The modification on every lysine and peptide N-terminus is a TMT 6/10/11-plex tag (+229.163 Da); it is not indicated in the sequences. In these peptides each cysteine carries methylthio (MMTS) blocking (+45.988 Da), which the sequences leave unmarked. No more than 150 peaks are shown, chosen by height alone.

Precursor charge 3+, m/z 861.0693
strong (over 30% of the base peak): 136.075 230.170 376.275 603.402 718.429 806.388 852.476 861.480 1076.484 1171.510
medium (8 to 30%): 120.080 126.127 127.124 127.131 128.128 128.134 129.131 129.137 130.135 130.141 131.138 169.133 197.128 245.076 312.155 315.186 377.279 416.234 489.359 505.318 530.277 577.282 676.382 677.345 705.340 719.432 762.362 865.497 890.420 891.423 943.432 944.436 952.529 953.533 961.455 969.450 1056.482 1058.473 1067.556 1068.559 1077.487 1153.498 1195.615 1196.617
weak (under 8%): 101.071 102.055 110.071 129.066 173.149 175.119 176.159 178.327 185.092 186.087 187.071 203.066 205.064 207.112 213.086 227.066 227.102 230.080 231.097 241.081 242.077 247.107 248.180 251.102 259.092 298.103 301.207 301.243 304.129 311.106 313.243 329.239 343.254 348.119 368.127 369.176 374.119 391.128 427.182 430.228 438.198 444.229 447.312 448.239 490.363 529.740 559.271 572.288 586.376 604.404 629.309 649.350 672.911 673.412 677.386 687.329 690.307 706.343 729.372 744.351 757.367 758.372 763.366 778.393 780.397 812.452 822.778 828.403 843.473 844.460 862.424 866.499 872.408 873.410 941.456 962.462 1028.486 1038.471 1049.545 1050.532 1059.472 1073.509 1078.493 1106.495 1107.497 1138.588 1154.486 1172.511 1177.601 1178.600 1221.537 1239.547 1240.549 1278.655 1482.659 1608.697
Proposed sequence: W[+31.9898]EQGQADYM[+15.9949]GADSFDNIK
How sure: 90%
Modifications: dioxidation on W1 and oxidation on M9
Chemical formula: C106[13C]8H167N25[15N]2O39S
Theoretical neutral mass: 2580.1844 Da
Backbone bonds with an ion: 17 of 17
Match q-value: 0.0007
Measured neutral mass: 2580.186 Da
Peak identities: y1 at 376.275; tag ion at 230.170; immonium Y at 136.075; b7 at 1076.484; y3 at 603.402; y4 at 718.429; b7 13C at 1077.487; reporter ion at 130.141; reporter ion at 129.137; reporter ion at 130.135; reporter ion at 129.131; reporter ion at 128.128; reporter ion at 131.138; reporter ion at 126.127; reporter ion at 128.134; b3 at 705.340; y2 at 489.359; reporter ion at 127.131; y6 at 952.529; y7 at 1067.556; a3 at 677.345; reporter ion at 127.124; y5 at 865.497; b5 at 890.420; y1 13C at 377.279; y9 at 1195.615; y7 13C at 1068.559; y6 13C at 953.533; b6 at 961.455; y9 13C at 1196.617; immonium F at 120.080; y4 13C at 719.432; b7-H2O at 1058.473; b4 at 762.362; b2 at 577.282; b5 13C at 891.423; b8 at 1239.547; b3-H2O at 687.329; internal M[+15.9949]GAD at 391.128; b3 13C at 706.343; b7-H2O 13C at 1059.472; y5 13C at 866.499; immonium E at 102.055; internal M[+15.9949]G at 205.064; b8 13C at 1240.549; b5-H2O at 872.408; internal QG at 186.087; internal AD at 187.071; y3 13C at 604.404; b6 13C at 962.462; internal GA at 129.066; internal YM[+15.9949] at 311.106; y9-H2O at 1177.601; y7-NH3 at 1050.532; y3-NH3 at 586.376; a5 at 862.424; b4 13C at 763.366; b5-H2O 13C at 873.410; internal YM[+15.9949]G at 368.127; y9-H2O 13C at 1178.600; immonium Q at 101.071; y2 13C at 490.363; b8-H2O at 1221.537; b1 at 448.239; y8 at 1138.588; y7-H2O at 1049.545; internal DS at 203.066; y10-CH4SO at 1278.655; b4-H2O at 744.351; b2-H2O at 559.271; b7 13C2 at 1078.493

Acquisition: Sample organism: Mus musculus. Sample details: strain: C57BL/6J; material: quadriceps muscle; extract: TiO2 phosphopeptide enrichment (acetyl-lysine flow-through); sex: female; mixed groups: young, aged, aged + Corylin, pooled reference. Digest: trypsin. Data acquired on Orbitrap Fusion Lumos.